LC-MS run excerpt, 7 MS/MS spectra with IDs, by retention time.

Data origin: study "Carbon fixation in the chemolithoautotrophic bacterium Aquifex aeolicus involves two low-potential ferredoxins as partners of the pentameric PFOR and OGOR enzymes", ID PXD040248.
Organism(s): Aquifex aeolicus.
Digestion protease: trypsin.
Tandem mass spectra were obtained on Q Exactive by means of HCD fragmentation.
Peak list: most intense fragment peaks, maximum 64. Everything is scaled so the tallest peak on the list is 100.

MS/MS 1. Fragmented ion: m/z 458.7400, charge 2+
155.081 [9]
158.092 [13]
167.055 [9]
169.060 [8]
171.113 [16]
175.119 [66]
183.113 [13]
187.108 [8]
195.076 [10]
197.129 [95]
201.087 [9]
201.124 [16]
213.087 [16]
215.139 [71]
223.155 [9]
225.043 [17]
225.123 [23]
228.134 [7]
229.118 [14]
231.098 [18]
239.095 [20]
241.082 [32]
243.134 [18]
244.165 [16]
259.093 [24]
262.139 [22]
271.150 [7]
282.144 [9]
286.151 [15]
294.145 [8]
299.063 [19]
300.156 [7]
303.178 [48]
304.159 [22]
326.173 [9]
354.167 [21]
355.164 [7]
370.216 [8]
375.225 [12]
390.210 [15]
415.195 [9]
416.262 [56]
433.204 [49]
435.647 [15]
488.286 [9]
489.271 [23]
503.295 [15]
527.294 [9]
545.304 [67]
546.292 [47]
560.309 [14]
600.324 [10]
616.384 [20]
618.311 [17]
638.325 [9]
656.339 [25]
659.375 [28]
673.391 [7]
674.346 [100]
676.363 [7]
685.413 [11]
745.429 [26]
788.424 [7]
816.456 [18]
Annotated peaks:
* 175.119 = y1
* 303.178 = y2
* 416.262 = y3
* 545.304 = y4
* 674.346 = y5
* 243.134 = b2
* 158.092 = y1-NH3
* 286.151 = y2-NH3
* 527.294 = y4-H2O
* 656.339 = y5-H2O
* 225.123 = b2-H2O
* 354.167 = b3-H2O
* 215.139 = a2
Peptide call: ELEELQR - very strong, 98%

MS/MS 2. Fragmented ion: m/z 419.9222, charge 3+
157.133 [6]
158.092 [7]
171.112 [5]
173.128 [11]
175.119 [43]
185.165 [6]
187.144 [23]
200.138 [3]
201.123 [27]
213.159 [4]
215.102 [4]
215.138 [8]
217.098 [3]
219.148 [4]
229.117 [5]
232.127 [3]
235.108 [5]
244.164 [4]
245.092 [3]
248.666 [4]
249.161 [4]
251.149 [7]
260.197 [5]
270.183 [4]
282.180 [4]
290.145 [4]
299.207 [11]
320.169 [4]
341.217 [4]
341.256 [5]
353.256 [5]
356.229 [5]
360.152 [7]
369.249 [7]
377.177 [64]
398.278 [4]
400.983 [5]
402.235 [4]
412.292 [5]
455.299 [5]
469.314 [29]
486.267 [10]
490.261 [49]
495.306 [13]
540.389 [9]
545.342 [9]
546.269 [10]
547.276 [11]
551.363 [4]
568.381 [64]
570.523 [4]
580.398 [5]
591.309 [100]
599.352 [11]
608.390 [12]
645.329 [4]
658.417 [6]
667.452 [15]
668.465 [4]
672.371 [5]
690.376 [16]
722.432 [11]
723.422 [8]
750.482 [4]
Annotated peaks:
* 175.119 = y1
* 290.145 = y2
* 377.177 = y3
* 490.261 = y4
* 591.309 = y5
* 690.376 = y6
* 200.138 = b2
* 299.207 = b3
* 412.292 = b4
* 469.314 = b5
* 568.381 = b6
* 667.452 = b7
* 158.092 = y1-NH3
* 360.152 = y3-NH3
* 672.371 = y6-H2O
* 282.180 = b3-NH3
* 750.482 = b8-H2O
* 540.389 = a6
* 171.112 = internal AV
* 173.128 = internal VT-CO
* 185.165 = internal VI-CO
* 187.144 = internal TI-CO
* 201.123 = internal VT
* 213.159 = internal VI
* 215.138 = internal TI
* 270.183 = internal VIG
* 341.217 = internal AVIG
* 369.249 = internal VIGV
Peptide call: KAVIGVVTISDR - very strong, 99%

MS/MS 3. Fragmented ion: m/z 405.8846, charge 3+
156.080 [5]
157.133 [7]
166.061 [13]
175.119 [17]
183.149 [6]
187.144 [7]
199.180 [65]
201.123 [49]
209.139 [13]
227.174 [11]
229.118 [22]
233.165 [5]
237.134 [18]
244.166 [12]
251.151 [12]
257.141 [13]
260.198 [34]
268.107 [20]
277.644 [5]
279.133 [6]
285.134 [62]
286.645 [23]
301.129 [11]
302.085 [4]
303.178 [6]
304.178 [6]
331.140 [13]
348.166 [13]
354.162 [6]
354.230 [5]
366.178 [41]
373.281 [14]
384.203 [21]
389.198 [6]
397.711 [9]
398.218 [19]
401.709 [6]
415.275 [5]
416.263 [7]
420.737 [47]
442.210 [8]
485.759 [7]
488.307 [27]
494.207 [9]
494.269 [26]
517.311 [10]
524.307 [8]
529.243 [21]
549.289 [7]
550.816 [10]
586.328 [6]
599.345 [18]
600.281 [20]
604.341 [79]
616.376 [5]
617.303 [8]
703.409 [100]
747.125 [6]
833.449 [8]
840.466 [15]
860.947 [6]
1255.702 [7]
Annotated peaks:
* 260.198 = y2
* 373.281 = y3
* 187.144 = y3^2
* 488.307 = y4
* 616.376 = y5
* 494.269 = y8^2
* 550.816 = y9^2
* 229.118 = b2
* 366.178 = b3
* 529.243 = b4
* 600.281 = b5
* 599.345 = y5-NH3
* 833.449 = y7-NH3
* 485.759 = y8-NH3^2
* 348.166 = b3-H2O
* 201.123 = a2
Peptide call: DLHYAQDLIK - very strong, 99%
Looks chimeric with: LIFHVSTLQR (3+), giving y1 175.119, b2 227.174, y2 303.178, y3 416.263, y4 517.311, y5 604.341, y6 703.409, y7 840.466

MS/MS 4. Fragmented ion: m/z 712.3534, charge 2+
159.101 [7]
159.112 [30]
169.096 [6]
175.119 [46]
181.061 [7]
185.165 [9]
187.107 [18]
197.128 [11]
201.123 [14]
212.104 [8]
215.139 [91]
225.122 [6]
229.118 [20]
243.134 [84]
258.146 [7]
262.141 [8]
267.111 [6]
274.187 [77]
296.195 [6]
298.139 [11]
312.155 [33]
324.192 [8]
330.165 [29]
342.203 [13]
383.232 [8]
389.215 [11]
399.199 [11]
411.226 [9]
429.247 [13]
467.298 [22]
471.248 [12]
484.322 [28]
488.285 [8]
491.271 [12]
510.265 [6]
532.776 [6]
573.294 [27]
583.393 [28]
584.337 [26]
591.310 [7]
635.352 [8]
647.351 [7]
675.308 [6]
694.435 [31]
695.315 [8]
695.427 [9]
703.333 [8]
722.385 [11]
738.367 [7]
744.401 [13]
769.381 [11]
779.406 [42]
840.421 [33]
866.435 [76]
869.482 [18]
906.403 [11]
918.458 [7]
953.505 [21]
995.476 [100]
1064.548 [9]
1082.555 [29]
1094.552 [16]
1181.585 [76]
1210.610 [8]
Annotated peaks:
* 175.119 = y1
* 274.187 = y2
* 389.215 = y3
* 488.285 = y4
* 635.352 = y5
* 722.385 = y6
* 779.406 = y7
* 866.435 = y8
* 995.476 = y9
* 1094.552 = y10
* 1181.585 = y11
* 243.134 = b2
* 330.165 = b3
* 225.122 = b2-H2O
* 312.155 = b3-H2O
* 411.226 = b4-H2O
* 215.139 = a2
* 159.112 = internal SV-CO
* 169.096 = internal SV-H2O
* 187.107 = internal SV
* 201.123 = internal VE-CO
* 229.118 = internal VE
Peptide call: LESVESGSFVDVR - very strong, 99%
Looks chimeric with: ELVELAQELHDK (2+), giving y2 262.141, b3 342.203, y3 399.199, b4 471.248, y6 769.381, y7 840.421, y8 953.505, y9 1082.555

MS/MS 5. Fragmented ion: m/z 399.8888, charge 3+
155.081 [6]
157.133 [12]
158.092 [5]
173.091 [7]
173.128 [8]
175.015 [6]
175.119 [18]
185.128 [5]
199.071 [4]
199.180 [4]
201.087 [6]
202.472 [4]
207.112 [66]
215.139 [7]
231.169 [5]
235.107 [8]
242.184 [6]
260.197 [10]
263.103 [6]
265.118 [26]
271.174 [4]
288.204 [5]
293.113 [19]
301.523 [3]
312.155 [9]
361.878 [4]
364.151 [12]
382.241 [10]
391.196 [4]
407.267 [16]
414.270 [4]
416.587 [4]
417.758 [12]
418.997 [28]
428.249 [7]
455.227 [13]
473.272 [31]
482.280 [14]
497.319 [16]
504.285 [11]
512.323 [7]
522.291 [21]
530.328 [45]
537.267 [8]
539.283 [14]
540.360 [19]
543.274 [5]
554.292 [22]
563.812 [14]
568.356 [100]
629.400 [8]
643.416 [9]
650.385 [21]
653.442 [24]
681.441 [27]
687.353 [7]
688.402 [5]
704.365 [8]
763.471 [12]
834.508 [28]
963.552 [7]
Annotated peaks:
* 260.197 = y2
* 407.267 = y3
* 522.291 = y4
* 650.385 = y5
* 763.471 = y6
* 382.241 = y6^2
* 834.508 = y7
* 417.758 = y7^2
* 963.552 = y8
* 482.280 = y8^2
* 563.812 = y9^2
* 235.107 = b2
* 364.151 = b3
* 242.184 = y2-H2O
* 504.285 = y4-H2O
* 473.272 = y8-H2O^2
* 207.112 = a2
* 391.196 = internal KDF
* 428.249 = internal ALKD
Peptide call: AYEALKDFIK - very strong, 99%

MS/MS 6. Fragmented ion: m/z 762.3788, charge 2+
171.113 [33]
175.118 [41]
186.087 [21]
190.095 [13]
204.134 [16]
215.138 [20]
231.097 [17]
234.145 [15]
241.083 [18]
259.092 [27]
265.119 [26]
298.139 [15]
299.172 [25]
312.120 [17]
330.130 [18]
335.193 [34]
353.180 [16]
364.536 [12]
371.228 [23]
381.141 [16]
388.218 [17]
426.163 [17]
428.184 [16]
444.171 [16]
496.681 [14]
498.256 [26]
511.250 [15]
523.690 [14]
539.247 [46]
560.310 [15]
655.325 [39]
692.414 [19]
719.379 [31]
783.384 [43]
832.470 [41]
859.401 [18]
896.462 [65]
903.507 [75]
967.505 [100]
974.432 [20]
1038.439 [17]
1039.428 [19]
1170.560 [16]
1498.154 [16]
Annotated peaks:
* 175.118 = y1
* 655.325 = y5
* 783.384 = y6
* 896.462 = y7
* 967.505 = y8
* 259.092 = b2
* 330.130 = b3
* 444.171 = b4
* 832.470 = y7-CH4SO
* 903.507 = y8-CH4SO
* 241.083 = b2-H2O
* 312.120 = b3-H2O
* 426.163 = b4-H2O
* 539.247 = b5-H2O
* 231.097 = a2
* 186.087 = internal AN
* 299.172 = internal ANI
Peptide call: EEANIALQGM(+15.99)YLR - very strong, 99%

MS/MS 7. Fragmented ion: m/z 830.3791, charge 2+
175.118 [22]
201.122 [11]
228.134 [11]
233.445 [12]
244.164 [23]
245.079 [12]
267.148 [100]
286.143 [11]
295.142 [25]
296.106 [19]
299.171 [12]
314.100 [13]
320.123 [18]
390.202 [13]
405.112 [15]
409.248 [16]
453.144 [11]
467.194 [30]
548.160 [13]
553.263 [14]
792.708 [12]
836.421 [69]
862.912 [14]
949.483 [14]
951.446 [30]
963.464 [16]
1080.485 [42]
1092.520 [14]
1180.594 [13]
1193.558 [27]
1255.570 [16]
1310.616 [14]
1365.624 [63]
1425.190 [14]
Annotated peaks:
* 409.248 = y3
* 836.421 = y7
* 951.446 = y8
* 1080.485 = y9
* 1193.558 = y10
* 1365.624 = y12
* 295.142 = b2
* 467.194 = b4
* 267.148 = a2
* 245.079 = internal ED
* 286.143 = internal GDI
* 320.123 = internal FGD
Peptide call: FFGDIEDPNSEVYK - strong, 90%